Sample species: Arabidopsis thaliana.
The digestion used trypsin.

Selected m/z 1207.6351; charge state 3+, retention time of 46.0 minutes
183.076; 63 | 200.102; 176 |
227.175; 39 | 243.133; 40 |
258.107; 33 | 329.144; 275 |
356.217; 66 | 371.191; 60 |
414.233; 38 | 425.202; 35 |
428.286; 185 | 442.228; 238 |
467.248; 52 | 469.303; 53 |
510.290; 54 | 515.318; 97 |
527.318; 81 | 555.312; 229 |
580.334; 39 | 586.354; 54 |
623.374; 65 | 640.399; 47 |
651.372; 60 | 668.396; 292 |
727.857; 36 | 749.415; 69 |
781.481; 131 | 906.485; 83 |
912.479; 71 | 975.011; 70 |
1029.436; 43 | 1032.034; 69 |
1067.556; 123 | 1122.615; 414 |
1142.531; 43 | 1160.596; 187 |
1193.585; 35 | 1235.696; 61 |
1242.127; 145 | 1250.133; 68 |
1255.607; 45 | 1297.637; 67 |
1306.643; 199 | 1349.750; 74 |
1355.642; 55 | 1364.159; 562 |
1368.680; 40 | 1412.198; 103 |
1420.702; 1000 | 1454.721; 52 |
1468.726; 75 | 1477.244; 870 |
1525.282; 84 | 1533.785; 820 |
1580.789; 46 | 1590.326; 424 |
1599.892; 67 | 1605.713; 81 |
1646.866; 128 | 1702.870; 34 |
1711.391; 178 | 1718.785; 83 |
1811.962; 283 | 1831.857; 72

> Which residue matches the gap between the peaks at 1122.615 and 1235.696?
Measured gap 113.081 versus residue mass 113.084: a match to leucine or isoleucine (L/I).

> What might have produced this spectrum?
AQELLLILDEYWANHPDLHNIPIYYASPLAK
ID confidence: 0.99

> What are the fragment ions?
y(24)++ 1420.702
y(25)++ 1477.244
y(26)++ 1533.785
y(23)++ 1364.159
y(27)++ 1590.326
y(10) 1122.615
b(6) 668.396
y(16) 1811.962
b(3) 329.144
b(4) 442.228
b(5) 555.312
y(22)++ 1306.643
y(20)++ 1160.596
y(4) 428.286
y(29)++ 1711.391
b(2) 200.102
y(21)++ 1242.127
b(7) 781.481
y(28)++ 1646.866
y(19)++ 1067.556
y(24)-NH3++ 1412.198
y(5) 515.318
y(26)-NH3++ 1525.282
y(16)++ 906.485
a(5) 527.318
y(25)-NH3++ 1468.726
y(12) 1349.750
y(8) 912.479
y(17)++ 975.011
y(18)++ 1032.034
y(7) 749.415
b(21)++ 1250.133
y(22)-H2O++ 1297.637
y(14) 1599.892
internal ELL 356.217
b(2)-NH3 183.076
y(11) 1235.696
internal QEL 371.191
b(6)-NH3 651.372
y(23)-NH3++ 1355.642
y(6) 586.354
internal ELLL 469.303
a(6) 640.399
internal EL 243.133
internal LL 227.175
a(4) 414.233
b(4)-NH3 425.202
b(20)++ 1193.585
y(29)-NH3++ 1702.870
internal QE 258.107

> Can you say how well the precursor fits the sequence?
The m/z calculates to 1207.6311, so the error is +3.3 ppm.

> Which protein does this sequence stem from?
Cleavage and polyadenylation specificity factor subunit 3-I (CPSF73-I, Q9C952), residues 256 to 286 (other genes whose proteins hold it: 1).

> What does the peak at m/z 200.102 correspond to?
The ion b(2) gives the peak at m/z 200.102; it corresponds to the first 2 residues (AQ), charge 1+.

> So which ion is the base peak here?
The peak at m/z 1420.702 belongs to y(24)++, i.e. the last 24 residues (LDEYWANHPDLHNIPIYYASPLAK), charge 2+.